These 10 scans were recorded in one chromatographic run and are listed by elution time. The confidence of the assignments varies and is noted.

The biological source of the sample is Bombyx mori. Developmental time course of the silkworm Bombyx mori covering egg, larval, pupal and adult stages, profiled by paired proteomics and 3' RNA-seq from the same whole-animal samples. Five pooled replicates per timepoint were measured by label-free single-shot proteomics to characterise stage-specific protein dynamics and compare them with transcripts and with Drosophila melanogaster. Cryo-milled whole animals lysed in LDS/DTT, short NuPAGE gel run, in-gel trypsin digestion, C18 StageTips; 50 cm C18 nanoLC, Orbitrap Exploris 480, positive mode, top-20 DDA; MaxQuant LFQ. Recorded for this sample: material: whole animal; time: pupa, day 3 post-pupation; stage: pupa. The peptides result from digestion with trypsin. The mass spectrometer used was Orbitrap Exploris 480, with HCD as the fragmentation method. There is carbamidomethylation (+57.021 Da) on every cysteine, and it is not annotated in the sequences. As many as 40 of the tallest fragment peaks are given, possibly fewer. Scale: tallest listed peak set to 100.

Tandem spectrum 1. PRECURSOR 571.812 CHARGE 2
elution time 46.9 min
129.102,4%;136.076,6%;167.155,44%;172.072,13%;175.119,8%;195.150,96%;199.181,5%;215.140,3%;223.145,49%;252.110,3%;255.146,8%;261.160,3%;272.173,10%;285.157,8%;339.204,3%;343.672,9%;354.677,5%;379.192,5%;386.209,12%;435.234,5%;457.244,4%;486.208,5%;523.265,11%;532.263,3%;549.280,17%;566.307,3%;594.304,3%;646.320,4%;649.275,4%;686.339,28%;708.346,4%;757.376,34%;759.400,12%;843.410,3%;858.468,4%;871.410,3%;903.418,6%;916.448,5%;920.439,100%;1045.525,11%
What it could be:
1. GNLVLNDQAAK 0.90
Bonds covered: 4 of 10 | Source protein: Phosphotriesterase-related protein (100526775, E5LAN2) | Observed mass: 1141.609 Da
Explained peaks:
129.102,4% (y1-H2O);136.076,6% (?);167.155,44% (?);172.072,13% (b2);175.119,8% (?);195.150,96% (?);199.181,5% (?);215.140,3% (?);223.145,49% (?);252.110,3% (?);255.146,8% (?);261.160,3% (?);272.173,10% (?);285.157,8% (b3);339.204,3% (?);343.672,9% (?);354.677,5% (?);379.192,5% (?);386.209,12% (?);435.234,5% (?);457.244,4% (?);486.208,5% (?);523.265,11% (?);532.263,3% (?);549.280,17% (?);566.307,3% (?);594.304,3% (?);646.320,4% (y6);649.275,4% (?);686.339,28% (?);708.346,4% (?);757.376,34% (?);759.400,12% (y7);843.410,3% (?);858.468,4% (y8);871.410,3% (?);903.418,6% (?);916.448,5% (?);920.439,100% (?);1045.525,11% (?)

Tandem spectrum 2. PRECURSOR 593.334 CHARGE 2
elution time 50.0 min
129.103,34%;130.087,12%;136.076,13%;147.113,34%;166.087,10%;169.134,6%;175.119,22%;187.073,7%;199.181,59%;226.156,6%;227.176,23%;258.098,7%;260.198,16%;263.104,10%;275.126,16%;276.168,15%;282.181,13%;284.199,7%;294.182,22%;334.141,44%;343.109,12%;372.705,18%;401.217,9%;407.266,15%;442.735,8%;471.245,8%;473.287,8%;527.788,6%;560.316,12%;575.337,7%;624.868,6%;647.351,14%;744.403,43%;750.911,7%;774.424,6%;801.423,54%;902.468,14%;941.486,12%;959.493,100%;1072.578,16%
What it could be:
1. ILGTGPSSGQLR 0.99
Bonds covered: 9 of 11 | Observed mass: 1184.653 Da
Explained peaks:
129.103,34% (?);130.087,12% (?);136.076,13% (?);147.113,34% (?);166.087,10% (?);169.134,6% (?);175.119,22% (y1);187.073,7% (?);199.181,59% (a2);226.156,6% (?);227.176,23% (b2);258.098,7% (?);260.198,16% (?);263.104,10% (?);275.126,16% (?);276.168,15% (?);282.181,13% (?);284.199,7% (b3);294.182,22% (?);334.141,44% (?);343.109,12% (?);372.705,18% (y7++);401.217,9% (y8++);407.266,15% (?);442.735,8% (y9-H2O++);471.245,8% (y10-H2O++);473.287,8% (y4);527.788,6% (y11-H2O++);560.316,12% (y5);575.337,7% (?);624.868,6% (?);647.351,14% (y6);744.403,43% (y7);750.911,7% (?);774.424,6% (?);801.423,54% (y8);902.468,14% (y9);941.486,12% (y10-H2O);959.493,100% (y10);1072.578,16% (y11)

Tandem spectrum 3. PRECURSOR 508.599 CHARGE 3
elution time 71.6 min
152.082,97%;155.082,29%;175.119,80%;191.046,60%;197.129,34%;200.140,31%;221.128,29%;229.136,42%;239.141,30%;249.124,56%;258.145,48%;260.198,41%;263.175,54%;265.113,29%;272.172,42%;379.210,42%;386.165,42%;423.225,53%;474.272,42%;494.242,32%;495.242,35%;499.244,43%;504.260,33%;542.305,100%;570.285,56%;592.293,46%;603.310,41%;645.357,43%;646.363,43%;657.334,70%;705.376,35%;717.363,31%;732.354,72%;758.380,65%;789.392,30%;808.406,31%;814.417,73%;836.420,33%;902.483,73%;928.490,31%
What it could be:
1. GAQEIPGLTDGNVPR 0.99
Bonds covered: 9 of 14 | Source protein: 40S ribosomal protein S6 (RpS6, Q5UAN8) | Observed mass: 1522.775 Da
Explained peaks:
152.082,97% (?);155.082,29% (?);175.119,80% (y1);191.046,60% (?);197.129,34% (?);200.140,31% (?);221.128,29% (?);229.136,42% (?);239.141,30% (?);249.124,56% (?);258.145,48% (?);260.198,41% (?);263.175,54% (?);265.113,29% (?);272.172,42% (y2);379.210,42% (?);386.165,42% (b4);423.225,53% (y12+++);474.272,42% (?);494.242,32% (?);495.242,35% (?);499.244,43% (b5);504.260,33% (y10-H2O++);542.305,100% (y5);570.285,56% (?);592.293,46% (?);603.310,41% (?);645.357,43% (?);646.363,43% (?);657.334,70% (y6);705.376,35% (?);717.363,31% (?);732.354,72% (?);758.380,65% (y7);789.392,30% (?);808.406,31% (?);814.417,73% (?);836.420,33% (?);902.483,73% (?);928.490,31% (y9)

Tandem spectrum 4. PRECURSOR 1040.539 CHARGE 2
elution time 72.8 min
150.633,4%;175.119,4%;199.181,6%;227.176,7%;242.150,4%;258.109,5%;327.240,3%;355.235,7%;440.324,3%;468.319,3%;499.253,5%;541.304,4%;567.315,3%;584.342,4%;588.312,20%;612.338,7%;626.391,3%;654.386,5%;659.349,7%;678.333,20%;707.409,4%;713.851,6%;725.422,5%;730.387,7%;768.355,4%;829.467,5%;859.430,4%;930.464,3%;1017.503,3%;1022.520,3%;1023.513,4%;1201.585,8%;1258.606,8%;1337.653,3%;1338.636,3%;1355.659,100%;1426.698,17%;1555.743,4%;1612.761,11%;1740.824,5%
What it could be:
1. LLLGAGEAPGPSSAEAAPTSQR 0.99
Bonds covered: 15 of 21 | Observed mass: 2079.063 Da
Explained peaks:
150.633,4% (?);175.119,4% (y1);199.181,6% (a2);227.176,7% (b2);242.150,4% (internal LGA);258.109,5% (internal AGE);327.240,3% (?);355.235,7% (internal LLGA);440.324,3% (a5);468.319,3% (b5);499.253,5% (?);541.304,4% (?);567.315,3% (?);584.342,4% (?);588.312,20% (y5);612.338,7% (?);626.391,3% (a7);654.386,5% (b7);659.349,7% (y6);678.333,20% (y14++);707.409,4% (b8-H2O);713.851,6% (y15++);725.422,5% (b8);730.387,7% (y7);768.355,4% (?);829.467,5% (?);859.430,4% (y8);930.464,3% (y9);1017.503,3% (y10);1022.520,3% (?);1023.513,4% (?);1201.585,8% (y12);1258.606,8% (y13);1337.653,3% (y14-H2O);1338.636,3% (y14-NH3);1355.659,100% (y14);1426.698,17% (y15);1555.743,4% (y16);1612.761,11% (y17);1740.824,5% (y19)

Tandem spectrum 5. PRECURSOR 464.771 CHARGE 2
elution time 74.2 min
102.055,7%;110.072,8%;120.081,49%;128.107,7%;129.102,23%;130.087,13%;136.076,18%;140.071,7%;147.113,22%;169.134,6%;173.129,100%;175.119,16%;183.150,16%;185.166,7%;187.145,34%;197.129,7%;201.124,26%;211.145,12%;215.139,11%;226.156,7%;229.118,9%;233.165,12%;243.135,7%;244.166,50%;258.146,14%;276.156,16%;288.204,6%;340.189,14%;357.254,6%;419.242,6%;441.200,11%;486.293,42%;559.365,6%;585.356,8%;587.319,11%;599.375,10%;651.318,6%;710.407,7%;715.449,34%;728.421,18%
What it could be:
1. SLELPIEK 0.99
Bonds covered: 5 of 7 | Source protein: Enolase-phosphatase E1 (A0A8R2R8M9) | Observed mass: 927.527 Da
Explained peaks:
102.055,7% (immonium E);110.072,8% (?);120.081,49% (?);128.107,7% (?);129.102,23% (y1-H2O);130.087,13% (y1-NH3);136.076,18% (?);140.071,7% (?);147.113,22% (y1);169.134,6% (?);173.129,100% (a2);175.119,16% (?);183.150,16% (?);185.166,7% (?);187.145,34% (?);197.129,7% (?);201.124,26% (b2);211.145,12% (?);215.139,11% (?);226.156,7% (?);229.118,9% (?);233.165,12% (?);243.135,7% (?);244.166,50% (?);258.146,14% (y2-H2O);276.156,16% (y2);288.204,6% (?);340.189,14% (internal ELP);357.254,6% (?);419.242,6% (?);441.200,11% (?);486.293,42% (y4);559.365,6% (?);585.356,8% (?);587.319,11% (?);599.375,10% (y5);651.318,6% (?);710.407,7% (y6-H2O);715.449,34% (?);728.421,18% (y6)

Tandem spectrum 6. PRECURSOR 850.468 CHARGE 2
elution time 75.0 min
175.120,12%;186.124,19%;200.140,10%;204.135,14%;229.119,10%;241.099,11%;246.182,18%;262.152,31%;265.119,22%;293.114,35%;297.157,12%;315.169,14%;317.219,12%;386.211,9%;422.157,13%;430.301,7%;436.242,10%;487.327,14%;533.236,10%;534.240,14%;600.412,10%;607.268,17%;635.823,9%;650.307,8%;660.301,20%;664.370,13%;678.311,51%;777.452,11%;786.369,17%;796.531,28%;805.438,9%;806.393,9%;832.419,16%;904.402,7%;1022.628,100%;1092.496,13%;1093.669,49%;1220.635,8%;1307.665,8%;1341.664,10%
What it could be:
1. YEEGKAPEPVLGAIVK 0.99
Bonds covered: 10 of 15 | Observed mass: 1698.921 Da
Explained peaks:
175.120,12% (?);186.124,19% (internal GK);200.140,10% (internal KA);204.135,14% (?);229.119,10% (?);241.099,11% (?);246.182,18% (y2);262.152,31% (?);265.119,22% (a2);293.114,35% (b2);297.157,12% (internal EGK-H2O);315.169,14% (internal EGK);317.219,12% (?);386.211,9% (?);422.157,13% (b3);430.301,7% (y4);436.242,10% (?);487.327,14% (y5);533.236,10% (?);534.240,14% (?);600.412,10% (y6);607.268,17% (b5);635.823,9% (b12++);650.307,8% (?);660.301,20% (b6-H2O);664.370,13% (?);678.311,51% (b6);777.452,11% (?);786.369,17% (?);796.531,28% (y8);805.438,9% (?);806.393,9% (?);832.419,16% (?);904.402,7% (b8);1022.628,100% (y10);1092.496,13% (?);1093.669,49% (y11);1220.635,8% (?);1307.665,8% (?);1341.664,10% (b13)

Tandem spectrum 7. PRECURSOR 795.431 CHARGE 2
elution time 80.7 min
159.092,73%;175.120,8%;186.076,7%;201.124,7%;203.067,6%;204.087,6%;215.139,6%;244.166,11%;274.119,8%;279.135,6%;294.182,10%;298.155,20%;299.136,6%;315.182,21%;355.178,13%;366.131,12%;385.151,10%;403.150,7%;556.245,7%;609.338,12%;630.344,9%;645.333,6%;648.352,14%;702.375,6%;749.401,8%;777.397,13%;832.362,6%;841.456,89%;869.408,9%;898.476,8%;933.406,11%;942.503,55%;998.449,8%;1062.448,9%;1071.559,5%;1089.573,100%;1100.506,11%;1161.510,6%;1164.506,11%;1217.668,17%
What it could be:
1. VSWKFTPVLENNR 0.90
Bonds covered: 7 of 12 | Observed mass: 1588.847 Da
Explained peaks:
159.092,73% (immonium W);175.120,8% (y1);186.076,7% (?);201.124,7% (?);203.067,6% (?);204.087,6% (?);215.139,6% (?);244.166,11% (?);274.119,8% (internal SW);279.135,6% (?);294.182,10% (?);298.155,20% (?);299.136,6% (?);315.182,21% (internal WK);355.178,13% (b3-H2O);366.131,12% (?);385.151,10% (?);403.150,7% (?);556.245,7% (?);609.338,12% (y10++);630.344,9% (b5-H2O);645.333,6% (y5);648.352,14% (b5);702.375,6% (y11++);749.401,8% (b6);777.397,13% (?);832.362,6% (?);841.456,89% (y7);869.408,9% (?);898.476,8% (?);933.406,11% (?);942.503,55% (y8);998.449,8% (?);1062.448,9% (?);1071.559,5% (y9-H2O);1089.573,100% (y9);1100.506,11% (?);1161.510,6% (?);1164.506,11% (?);1217.668,17% (y10)
Likely also present: SDYYETFEFM(ox)DK (2+), giving b2 = 203.07, b3 = 366.13, y4 = 556.25, y6 = 832.36, y7 = 933.41, y8 = 1062.45

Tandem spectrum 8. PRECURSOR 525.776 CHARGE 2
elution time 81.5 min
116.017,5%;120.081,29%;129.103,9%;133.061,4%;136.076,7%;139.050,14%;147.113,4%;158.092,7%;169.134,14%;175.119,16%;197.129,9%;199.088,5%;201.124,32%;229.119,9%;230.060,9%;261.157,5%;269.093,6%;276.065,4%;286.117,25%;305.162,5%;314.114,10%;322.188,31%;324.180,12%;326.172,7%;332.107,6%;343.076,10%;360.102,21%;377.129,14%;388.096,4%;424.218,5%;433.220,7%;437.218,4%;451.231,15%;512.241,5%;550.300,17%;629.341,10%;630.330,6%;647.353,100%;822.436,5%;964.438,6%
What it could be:
1. DLADVLYNK 0.90
Bonds covered: 4 of 8 | Observed mass: 1049.537 Da
Explained peaks:
116.017,5% (?);120.081,29% (?);129.103,9% (y1-H2O);133.061,4% (?);136.076,7% (immonium Y);139.050,14% (?);147.113,4% (y1);158.092,7% (?);169.134,14% (?);175.119,16% (?);197.129,9% (?);199.088,5% (?);201.124,32% (a2);229.119,9% (b2);230.060,9% (?);261.157,5% (y2);269.093,6% (?);276.065,4% (?);286.117,25% (?);305.162,5% (?);314.114,10% (?);322.188,31% (?);324.180,12% (?);326.172,7% (?);332.107,6% (?);343.076,10% (?);360.102,21% (?);377.129,14% (?);388.096,4% (?);424.218,5% (y3);433.220,7% (?);437.218,4% (?);451.231,15% (?);512.241,5% (?);550.300,17% (?);629.341,10% (?);630.330,6% (?);647.353,100% (?);822.436,5% (y7);964.438,6% (?)

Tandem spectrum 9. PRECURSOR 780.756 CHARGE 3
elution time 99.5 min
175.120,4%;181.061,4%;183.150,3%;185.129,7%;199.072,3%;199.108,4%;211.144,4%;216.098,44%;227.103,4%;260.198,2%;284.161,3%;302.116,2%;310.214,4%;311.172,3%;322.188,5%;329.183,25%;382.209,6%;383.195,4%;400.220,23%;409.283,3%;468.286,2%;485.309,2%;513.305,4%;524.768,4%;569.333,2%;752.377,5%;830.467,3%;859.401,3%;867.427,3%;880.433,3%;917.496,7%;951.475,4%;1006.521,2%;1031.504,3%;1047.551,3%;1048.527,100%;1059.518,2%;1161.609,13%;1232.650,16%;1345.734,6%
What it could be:
1. IKPLVVVADMNNESDVENIIK 0.60
Observed mass: 2339.246 Da
Explained peaks:
175.120,4% (?);181.061,4% (?);183.150,3% (?);185.129,7% (?);199.072,3% (?);199.108,4% (?);211.144,4% (?);216.098,44% (?);227.103,4% (?);260.198,2% (y2);284.161,3% (?);302.116,2% (?);310.214,4% (?);311.172,3% (?);322.188,5% (?);329.183,25% (?);382.209,6% (?);383.195,4% (?);400.220,23% (?);409.283,3% (?);468.286,2% (?);485.309,2% (?);513.305,4% (?);524.768,4% (?);569.333,2% (?);752.377,5% (?);830.467,3% (y7);859.401,3% (?);867.427,3% (?);880.433,3% (?);917.496,7% (y8);951.475,4% (?);1006.521,2% (?);1031.504,3% (?);1047.551,3% (?);1048.527,100% (?);1059.518,2% (?);1161.609,13% (?);1232.650,16% (?);1345.734,6% (?)
Likely also present: SQIALPAQGMIEFR (2+), giving y1 = 175.12, b2 = 216.10, y2 = 322.19, b3 = 329.18, b4 = 400.22, b5 = 513.31, y6 = 752.38, y7 = 880.43, y8 = 951.48, y9 = 1048.53, y10 = 1161.61, y11 = 1232.65, y12 = 1345.73

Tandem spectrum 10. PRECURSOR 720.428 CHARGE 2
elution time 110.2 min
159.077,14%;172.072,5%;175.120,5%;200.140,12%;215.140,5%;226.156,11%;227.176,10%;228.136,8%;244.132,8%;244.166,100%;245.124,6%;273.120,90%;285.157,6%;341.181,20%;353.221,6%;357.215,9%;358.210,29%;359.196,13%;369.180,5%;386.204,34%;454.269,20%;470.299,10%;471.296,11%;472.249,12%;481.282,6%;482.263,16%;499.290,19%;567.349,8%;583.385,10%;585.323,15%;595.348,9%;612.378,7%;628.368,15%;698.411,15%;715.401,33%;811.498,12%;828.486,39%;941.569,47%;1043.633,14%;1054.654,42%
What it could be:
1. TGNILLLSGVLDPK 0.99
Bonds covered: 9 of 13 | Observed mass: 1438.841 Da
Explained peaks:
159.077,14% (b2);172.072,5% (internal GN);175.120,5% (?);200.140,12% (internal NI-CO);215.140,5% (?);226.156,11% (y2-H2O);227.176,10% (internal IL);228.136,8% (internal NI);244.132,8% (internal SGV);244.166,100% (y2);245.124,6% (a3);273.120,90% (b3);285.157,6% (internal GNI);341.181,20% (y3-H2O);353.221,6% (?);357.215,9% (internal LSGV);358.210,29% (a4);359.196,13% (y3);369.180,5% (b4-NH3);386.204,34% (b4);454.269,20% (y4-H2O);470.299,10% (?);471.296,11% (a5);472.249,12% (?);481.282,6% (b5-H2O);482.263,16% (b5-NH3);499.290,19% (b5);567.349,8% (?);583.385,10% (?);585.323,15% (?);595.348,9% (b6-NH3);612.378,7% (b6);628.368,15% (y6);698.411,15% (?);715.401,33% (y7);811.498,12% (?);828.486,39% (y8);941.569,47% (y9);1043.633,14% (?);1054.654,42% (y10)